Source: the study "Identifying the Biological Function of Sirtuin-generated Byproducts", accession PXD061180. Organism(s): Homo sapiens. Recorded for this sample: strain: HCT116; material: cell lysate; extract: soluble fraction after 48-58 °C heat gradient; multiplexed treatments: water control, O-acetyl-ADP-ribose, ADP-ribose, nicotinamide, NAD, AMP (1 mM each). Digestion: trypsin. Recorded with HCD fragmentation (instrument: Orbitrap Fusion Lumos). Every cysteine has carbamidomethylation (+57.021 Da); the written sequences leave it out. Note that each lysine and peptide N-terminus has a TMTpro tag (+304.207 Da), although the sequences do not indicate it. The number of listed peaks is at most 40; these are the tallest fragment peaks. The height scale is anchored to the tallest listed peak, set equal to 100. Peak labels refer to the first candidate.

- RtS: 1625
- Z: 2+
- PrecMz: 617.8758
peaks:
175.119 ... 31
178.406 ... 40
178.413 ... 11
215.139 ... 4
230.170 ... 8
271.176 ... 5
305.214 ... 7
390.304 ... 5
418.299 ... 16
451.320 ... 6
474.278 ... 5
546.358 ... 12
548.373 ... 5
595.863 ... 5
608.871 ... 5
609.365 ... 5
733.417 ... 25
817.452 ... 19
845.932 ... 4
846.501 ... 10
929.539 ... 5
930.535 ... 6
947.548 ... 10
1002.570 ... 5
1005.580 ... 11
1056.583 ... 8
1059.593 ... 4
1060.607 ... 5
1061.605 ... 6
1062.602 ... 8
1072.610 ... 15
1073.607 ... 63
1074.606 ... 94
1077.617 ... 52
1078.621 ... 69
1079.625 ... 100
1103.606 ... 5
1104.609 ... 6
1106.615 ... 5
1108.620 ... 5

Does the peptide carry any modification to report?
No modification to report.

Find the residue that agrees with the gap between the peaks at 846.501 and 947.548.
A residue mass of 101.048, that of threonine (T), matches the observed gap of 101.047.

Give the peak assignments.
175.119 is y_1+ +R | 817.452 is y_7+ | 418.299 is b_1+ +I | 733.417 is b_4+ +SNN | 846.501 is b_5+ +I | 947.548 is b_6+ +T | 271.176 is y_2-NH3+ | 929.539 is b_6-H2O+ | 390.304 is a_1+ | 608.871 is prec-H2O++ | 609.365 is prec-NH3++ | 305.214 is cleaved tag

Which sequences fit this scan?
ISNNITLR
Conf.: almost certain, 99%

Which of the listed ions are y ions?
y1 and y7.